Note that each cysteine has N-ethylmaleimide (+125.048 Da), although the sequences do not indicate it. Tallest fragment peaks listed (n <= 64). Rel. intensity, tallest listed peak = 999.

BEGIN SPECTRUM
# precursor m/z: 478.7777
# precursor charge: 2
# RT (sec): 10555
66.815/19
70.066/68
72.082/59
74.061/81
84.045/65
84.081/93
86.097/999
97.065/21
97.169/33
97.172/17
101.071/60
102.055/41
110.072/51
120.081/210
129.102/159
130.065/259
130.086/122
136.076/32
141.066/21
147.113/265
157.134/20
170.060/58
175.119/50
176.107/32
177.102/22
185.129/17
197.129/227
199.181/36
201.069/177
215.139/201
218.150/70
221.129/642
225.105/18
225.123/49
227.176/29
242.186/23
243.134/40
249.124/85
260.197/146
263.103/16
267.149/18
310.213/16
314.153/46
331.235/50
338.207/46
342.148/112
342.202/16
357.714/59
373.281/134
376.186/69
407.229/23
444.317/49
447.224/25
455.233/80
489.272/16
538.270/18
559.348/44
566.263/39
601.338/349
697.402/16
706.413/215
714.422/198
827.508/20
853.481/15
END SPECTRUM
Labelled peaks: 84.045 = E-H2O immonium | 84.081 = K-NH3 immonium | 86.097 = L/I immonium | 102.055 = a1 | 129.102 = y1-H2O | 130.086 = y1-NH3 | 147.113 = y1 | 199.181 = int. LL-CO | 215.139 = a2 | 225.123 = b2-H2O | 227.176 = int. LL | 242.186 = y2-H2O | 243.134 = b2 | 260.197 = y2 | 314.153 = int. LC-CO | 338.207 = b3-H2O | 342.148 = int. LC | 357.714 = y5 2+ | 373.281 = y3 | 455.233 = int. LLC | 566.263 = b4-H2O | 601.338 = y4 | 697.402 = y5-NH3 | 714.422 = y5 | 827.508 = y6
ID: ELLCLLK (confidence 50%); or EILCIIK (confidence 50%)
Measured neutral mass: 955.541 Da

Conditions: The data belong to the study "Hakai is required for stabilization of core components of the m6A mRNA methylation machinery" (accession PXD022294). The sample was prepared from Drosophila melanogaster. Sample details: strain: S2R+; material: cells; genotype: control knockdown (lacZ dsRNA). The peptides come from proteins digested with trypsin. Peptides were fragmented with HCD and the spectra were recorded on Q Exactive Plus.